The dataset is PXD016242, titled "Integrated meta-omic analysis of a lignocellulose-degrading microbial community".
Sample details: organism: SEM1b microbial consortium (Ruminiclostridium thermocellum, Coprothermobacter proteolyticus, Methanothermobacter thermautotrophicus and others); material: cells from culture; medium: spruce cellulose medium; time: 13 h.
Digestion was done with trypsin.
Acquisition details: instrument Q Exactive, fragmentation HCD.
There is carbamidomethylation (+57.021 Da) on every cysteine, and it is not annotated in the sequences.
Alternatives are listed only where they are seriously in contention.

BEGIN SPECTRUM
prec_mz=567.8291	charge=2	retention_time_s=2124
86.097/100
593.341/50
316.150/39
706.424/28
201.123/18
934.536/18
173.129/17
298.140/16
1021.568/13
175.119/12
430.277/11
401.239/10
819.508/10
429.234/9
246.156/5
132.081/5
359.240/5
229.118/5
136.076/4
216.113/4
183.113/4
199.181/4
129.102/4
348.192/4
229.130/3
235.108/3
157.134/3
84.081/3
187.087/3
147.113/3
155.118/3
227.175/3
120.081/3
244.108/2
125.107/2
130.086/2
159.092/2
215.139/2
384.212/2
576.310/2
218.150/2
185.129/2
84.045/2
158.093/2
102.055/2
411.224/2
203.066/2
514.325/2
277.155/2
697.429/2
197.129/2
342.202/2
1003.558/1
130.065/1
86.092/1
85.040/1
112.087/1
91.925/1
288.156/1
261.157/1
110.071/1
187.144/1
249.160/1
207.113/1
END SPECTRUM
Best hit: LSDLIYALAR, near certain, 99%
Molecular formula: C52H87N13O15
Intensity explained: 87%
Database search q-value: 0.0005
Source protein: Corrinoid adenosyltransferase (SAMN05660923_01478, A0A1H2XLF7)
Residues: 154-163
Observed mass: 1133.644 Da
Marked peaks:
86.10	imm(L/I)
112.09	imm(R-NH3)
136.08	imm(Y)
157.13	int. AL-CO
158.09	y1-NH3+
173.13	a2+
175.12	y1+
183.11	b2-H2O+
185.13	int. AL
199.18	int. LI-CO
201.12	b2+
203.07	int. SD
207.11	int. YA-CO
227.18	int. LI
229.12	int. DL
229.13	y2-NH3+
235.11	int. YA
246.16	y2+
249.16	int. IY-CO
277.16	int. IY
288.16	a3+
298.14	b3-H2O+
316.15	b3+
342.20	int. DLI
348.19	int. IYA
359.24	y3+
401.24	a4+
411.22	b4-H2O+
429.23	b4+
430.28	y4+
576.31	y5-NH3+
593.34	y5+
706.42	y6+
819.51	y7+
934.54	y8+
1003.56	y9-H2O+
1021.57	y9+